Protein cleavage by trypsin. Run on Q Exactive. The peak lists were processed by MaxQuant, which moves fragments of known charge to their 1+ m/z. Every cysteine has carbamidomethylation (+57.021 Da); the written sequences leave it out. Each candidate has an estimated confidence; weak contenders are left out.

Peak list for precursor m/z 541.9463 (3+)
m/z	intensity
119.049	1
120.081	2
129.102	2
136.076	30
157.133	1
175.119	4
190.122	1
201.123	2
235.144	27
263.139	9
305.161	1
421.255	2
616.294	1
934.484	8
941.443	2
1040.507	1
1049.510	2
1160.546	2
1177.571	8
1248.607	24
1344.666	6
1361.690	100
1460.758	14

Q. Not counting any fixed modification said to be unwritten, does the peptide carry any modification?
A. No modifications to list.

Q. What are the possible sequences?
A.
1. YVLAQDRNNEVFR (0.99)

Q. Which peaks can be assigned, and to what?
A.
ion	m/z
imm F	120.081
imm Y	136.076
y1	175.119
a2	235.144
b2	263.139
y2-NH3	305.161
y3	421.255
y10-NH3++	616.294
y7	934.484
y8	1049.510
y9-NH3	1160.546
y9	1177.571
y10	1248.607
y11-NH3	1344.666
y11	1361.690
y12	1460.758